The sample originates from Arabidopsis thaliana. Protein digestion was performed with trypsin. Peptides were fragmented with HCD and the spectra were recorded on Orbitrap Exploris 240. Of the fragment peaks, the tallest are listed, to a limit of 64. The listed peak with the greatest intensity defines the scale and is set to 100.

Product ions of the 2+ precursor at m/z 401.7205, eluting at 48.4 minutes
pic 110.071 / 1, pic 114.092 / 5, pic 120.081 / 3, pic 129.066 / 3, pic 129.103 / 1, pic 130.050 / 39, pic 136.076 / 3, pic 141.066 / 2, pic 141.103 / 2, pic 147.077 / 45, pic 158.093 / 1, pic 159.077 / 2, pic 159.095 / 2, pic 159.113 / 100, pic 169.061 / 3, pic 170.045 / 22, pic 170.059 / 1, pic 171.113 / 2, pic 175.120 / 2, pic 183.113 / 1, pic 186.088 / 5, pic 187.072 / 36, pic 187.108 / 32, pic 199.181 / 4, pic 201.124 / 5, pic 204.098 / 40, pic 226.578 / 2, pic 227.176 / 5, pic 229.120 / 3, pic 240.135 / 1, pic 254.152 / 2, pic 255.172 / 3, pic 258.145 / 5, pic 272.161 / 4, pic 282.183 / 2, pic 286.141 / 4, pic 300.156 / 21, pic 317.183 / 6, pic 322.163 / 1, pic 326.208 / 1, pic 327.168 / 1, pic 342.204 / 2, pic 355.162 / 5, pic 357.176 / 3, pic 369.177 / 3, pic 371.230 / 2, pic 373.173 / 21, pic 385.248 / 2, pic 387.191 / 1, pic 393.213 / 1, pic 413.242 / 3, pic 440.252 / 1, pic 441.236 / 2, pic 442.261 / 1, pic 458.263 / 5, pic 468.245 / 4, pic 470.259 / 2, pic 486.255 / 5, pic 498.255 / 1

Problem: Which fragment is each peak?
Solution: a2 (159.113), y1 (147.077), y2 (204.098), y1-NH3 (130.050), y2-NH3 (187.072), b2 (187.108), b4 (373.173), y3-NH3 (300.156), y3 (317.183), b5 (486.255), b3 (258.145), a5 (458.263), int(IL) (227.176), int(DI-CO) (201.124), b4-H2O (355.162), y2-H2O (186.088), b5-H2O (468.245), int(VAD) (286.141), int(IL-CO) (199.181), int(DI) (229.120), y1-H2O (129.066), y4-NH3 (413.242), int(VA) (171.113), int(DIL) (342.204), b3-H2O (240.135)

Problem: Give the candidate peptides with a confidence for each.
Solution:
1. SVADILGQ	very strong

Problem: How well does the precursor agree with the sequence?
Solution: Against the calculated m/z of 401.7189, the error is +4.0 ppm.

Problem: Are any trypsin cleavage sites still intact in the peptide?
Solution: None present.

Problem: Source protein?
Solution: Protein CURVATURE THYLAKOID 1C, chloroplastic (CURT1C, Q9M812), residues 149 to 156.